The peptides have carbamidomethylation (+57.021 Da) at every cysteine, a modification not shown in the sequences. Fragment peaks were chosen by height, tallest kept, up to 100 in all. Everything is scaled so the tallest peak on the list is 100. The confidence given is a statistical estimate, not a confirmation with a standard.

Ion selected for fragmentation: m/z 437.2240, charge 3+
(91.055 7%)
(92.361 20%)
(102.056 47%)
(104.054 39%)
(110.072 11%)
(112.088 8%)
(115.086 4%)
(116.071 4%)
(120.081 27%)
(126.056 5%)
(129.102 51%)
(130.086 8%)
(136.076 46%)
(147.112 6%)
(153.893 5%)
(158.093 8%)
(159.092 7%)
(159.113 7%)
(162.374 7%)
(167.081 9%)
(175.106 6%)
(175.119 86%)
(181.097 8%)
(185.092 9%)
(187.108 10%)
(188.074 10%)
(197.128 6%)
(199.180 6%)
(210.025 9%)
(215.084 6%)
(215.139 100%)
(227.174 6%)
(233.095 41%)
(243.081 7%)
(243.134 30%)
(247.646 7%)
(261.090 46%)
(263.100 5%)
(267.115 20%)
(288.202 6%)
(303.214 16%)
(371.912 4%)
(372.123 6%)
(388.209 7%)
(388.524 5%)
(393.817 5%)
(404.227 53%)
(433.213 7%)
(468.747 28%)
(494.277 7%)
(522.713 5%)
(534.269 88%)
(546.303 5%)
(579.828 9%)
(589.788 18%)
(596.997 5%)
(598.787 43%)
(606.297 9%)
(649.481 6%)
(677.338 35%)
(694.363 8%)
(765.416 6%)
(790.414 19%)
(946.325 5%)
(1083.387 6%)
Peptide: LEMEIAEYRR (prob. 99%)
Modified residues: none
Elemental formula: C56H92N16O18S
Monoisotopic mass: 1308.6496 Da
Mass error: +0.4 ppm
Intensity explained: 67%
Precursor neutral mass: 1308.650 Da
Annotated peaks: 175.12 [y(1)+] | 494.28 [y(3)+] | 247.65 [y(3)++] | 694.36 [y(5)+] | 404.23 [y(6)++] | 468.75 [y(7)++] | 534.27 [y(8)++] | 598.79 [y(9)++] | 243.13 [b(2)+] | 158.09 [y(1)-NH3+] | 606.30 [y(4)-NH3+] | 677.34 [y(5)-NH3+] | 790.41 [y(6)-NH3+] | 589.79 [y(9)-H2O++] | 215.14 [a(2)+] | 233.10 [internal EM-CO] | 243.08 [internal EM-H2O] | 261.09 [internal EM] | 102.06 [immonium E] | 104.05 [immonium M] | 112.09 [immonium R-NH3] | 136.08 [immonium Y]

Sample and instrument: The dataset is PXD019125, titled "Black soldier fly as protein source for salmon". Taxon: Salmo salar. Sample conditions: material: skin mucus; time: 7 weeks of feeding. The peptides come from proteins digested with trypsin. Peptides were fragmented with HCD and the spectra were recorded on Q Exactive.